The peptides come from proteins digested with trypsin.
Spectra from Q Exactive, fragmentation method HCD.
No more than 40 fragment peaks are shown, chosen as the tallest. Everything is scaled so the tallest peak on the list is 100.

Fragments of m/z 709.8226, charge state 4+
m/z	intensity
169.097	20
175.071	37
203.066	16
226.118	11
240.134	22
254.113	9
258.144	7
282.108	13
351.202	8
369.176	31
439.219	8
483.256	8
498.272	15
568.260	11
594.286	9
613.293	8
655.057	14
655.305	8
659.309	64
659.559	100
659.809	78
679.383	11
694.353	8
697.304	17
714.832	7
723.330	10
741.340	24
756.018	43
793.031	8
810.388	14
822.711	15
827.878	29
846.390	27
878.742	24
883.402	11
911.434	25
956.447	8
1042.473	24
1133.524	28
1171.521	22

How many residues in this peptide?
Residue count: 24.

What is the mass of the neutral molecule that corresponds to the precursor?
2835.261 Da, found by subtracting 1.00728 from the m/z and multiplying the difference by 4.

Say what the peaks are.
439.22 y3 +YEK; 568.26 y4 +E; 697.30 y5 +E; 810.39 y6 +L; 911.43 y7 +T; 1042.47 y8 +M; 1171.52 y9 +E; 714.83 y11++ +EK; 827.88 y13++ +PE; 956.45 y15++ +KE; 1133.52 y18++ +PQE; 756.02 y18+++; 822.71 y20+++ +AE; 846.39 y21+++ +A; 878.74 y22+++ +P; 659.31 y22++++; 203.07 b2 +DS; 258.14 y2-H2O; 883.40 y14-H2O++; 282.11 b3-H2O; 175.07 a2; 169.10 internal PA; 226.12 internal PQ; 240.13 internal PAA; 369.18 internal PAAE; 483.26 internal PQEK; 594.29 internal PAAEPQ; 659.56 y22++++ isotope; 659.81 y22++++ 2nd isotope

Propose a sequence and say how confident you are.
DSPAAEPQEKEPEEKEMTLEEYEK
Probability: 0.99